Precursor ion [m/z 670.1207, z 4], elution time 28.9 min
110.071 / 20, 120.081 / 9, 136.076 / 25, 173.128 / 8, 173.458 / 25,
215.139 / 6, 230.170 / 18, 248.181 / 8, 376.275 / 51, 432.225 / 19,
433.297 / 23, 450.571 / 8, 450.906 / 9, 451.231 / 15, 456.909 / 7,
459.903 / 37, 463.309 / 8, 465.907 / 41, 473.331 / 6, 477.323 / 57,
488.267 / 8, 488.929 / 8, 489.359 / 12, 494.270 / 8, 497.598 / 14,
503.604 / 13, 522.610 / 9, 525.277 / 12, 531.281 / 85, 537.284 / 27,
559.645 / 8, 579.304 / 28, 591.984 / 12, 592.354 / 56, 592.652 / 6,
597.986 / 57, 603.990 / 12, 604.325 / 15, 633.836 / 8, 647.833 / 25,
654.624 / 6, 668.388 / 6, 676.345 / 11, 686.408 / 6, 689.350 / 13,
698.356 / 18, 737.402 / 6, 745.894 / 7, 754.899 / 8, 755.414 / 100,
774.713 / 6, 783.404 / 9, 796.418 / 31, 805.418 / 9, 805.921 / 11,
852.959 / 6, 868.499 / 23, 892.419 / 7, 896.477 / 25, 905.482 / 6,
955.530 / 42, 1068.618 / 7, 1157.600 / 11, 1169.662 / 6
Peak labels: 755.414 (y4); 477.323 (y2); 592.354 (y3); 376.275 (y1); 955.530 (y6); 465.907 (b10^3); 796.418 (b12-18^2); 579.304 (b8^2); 537.284 (b12^3); 647.833 (b9^2); 136.076 (immonium Y); 868.499 (y5); 110.071 (immonium H); 432.225 (b9^3); 230.170 (intact tag); 698.356 (b10^2); 604.325 (b14^3 isotope); 689.350 (b10-18^2); 503.604 (b11^3); 603.990 (b14^3); 1157.600 (b8); 805.921 (b12^2 isotope); 805.418 (b12^2); 754.899 (b11^2); 745.894 (b11-18^2); 1068.618 (y7); 737.402 (y4-18); 1169.662 (y8); 905.482 (b14^2); 852.959 (b13-18^2); 215.139 (internal TL)
Interpretation: [TMT6plex]-LREEEEAAHTLTISIYDTK[TMT6plex]
Match confidence: very strong
Formula: C112[13C]8H195N27[15N]2O39 | Calculated monoisotopic mass: 2676.4376 Da | Error: +6.0 ppm | Matched intensity: 60% | Order not fixed by the main ion series: L1-A8

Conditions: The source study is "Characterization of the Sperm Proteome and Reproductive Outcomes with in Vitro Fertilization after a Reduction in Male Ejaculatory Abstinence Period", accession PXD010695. Sample organism: Homo sapiens. Experimental condition: material: sperm from semen; clinical group: normal. The protease used was trypsin. Spectra from Orbitrap Fusion, fragmentation method HCD.